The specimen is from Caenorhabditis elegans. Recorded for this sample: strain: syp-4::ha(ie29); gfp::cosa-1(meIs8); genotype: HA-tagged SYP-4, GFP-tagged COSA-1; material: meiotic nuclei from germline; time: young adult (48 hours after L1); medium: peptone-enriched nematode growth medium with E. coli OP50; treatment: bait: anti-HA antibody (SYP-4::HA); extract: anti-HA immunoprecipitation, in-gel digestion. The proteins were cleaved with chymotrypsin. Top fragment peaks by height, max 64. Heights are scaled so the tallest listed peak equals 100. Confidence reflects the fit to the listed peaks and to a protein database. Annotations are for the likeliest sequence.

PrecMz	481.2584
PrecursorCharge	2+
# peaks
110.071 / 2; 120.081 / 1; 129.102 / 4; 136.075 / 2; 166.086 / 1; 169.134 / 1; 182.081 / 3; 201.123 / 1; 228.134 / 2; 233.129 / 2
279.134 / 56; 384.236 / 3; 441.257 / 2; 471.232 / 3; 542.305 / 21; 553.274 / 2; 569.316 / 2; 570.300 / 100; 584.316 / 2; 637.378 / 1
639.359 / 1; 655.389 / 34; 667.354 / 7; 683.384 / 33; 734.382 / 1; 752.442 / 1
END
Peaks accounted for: 136.075 immonium Y, 182.081 y1, 228.134 b2, 279.134 y2, 384.236 b3, 441.257 b4, 471.232 internal QRGE, 542.305 a5, 553.274 b5-17, 570.300 b5, 655.389 a6, 683.384 b6, 734.382 y6
First choice: VQRGEIPY
Certainty: confident
Molecular formula: C43H68N12O13
Intensity explained: 91%
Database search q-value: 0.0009
Order taken from the database: V1-Q2